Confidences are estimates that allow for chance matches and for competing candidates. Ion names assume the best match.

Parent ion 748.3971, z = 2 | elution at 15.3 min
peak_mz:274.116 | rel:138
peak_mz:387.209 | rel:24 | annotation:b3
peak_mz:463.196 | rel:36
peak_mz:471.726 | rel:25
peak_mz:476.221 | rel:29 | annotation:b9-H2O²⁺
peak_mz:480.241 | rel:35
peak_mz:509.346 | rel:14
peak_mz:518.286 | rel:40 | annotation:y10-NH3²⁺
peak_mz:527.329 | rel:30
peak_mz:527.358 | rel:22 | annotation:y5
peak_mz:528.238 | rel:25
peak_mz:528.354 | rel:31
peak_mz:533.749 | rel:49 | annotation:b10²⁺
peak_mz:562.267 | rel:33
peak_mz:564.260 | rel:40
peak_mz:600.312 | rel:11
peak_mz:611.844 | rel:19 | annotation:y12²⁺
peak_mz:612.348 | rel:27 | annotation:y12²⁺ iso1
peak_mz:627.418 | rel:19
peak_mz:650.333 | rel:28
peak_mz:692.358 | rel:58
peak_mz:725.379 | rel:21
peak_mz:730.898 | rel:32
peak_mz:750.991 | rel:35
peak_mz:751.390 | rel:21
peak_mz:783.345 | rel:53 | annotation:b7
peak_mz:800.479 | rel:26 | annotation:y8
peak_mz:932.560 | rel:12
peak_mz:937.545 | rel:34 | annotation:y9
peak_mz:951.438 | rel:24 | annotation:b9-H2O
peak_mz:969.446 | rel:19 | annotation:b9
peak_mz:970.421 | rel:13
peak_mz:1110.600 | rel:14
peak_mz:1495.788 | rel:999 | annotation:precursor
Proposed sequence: LC[Carbamidomethyl]LGDHSSVPVALK (high, 99%)
Modified residues: carbamidomethylation on C2
Elemental formula: C65H110N18O20S
Cleavages seen: 7 of 13
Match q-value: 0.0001
Neutral mass: 1494.780 Da
Residues whose order the peaks leave open: L1-C2, G4-D5, S8-V9, V11-K14

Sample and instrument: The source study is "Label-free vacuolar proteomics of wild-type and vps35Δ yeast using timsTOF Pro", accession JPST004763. The sample is from Saccharomyces cerevisiae. The sample: strain: BY4741; material: isolated vacuoles; genotype: vps35 deletion; time: stationary phase. Enzymatic digestion was performed using trypsin. Note that the instrument was timsTOF Pro.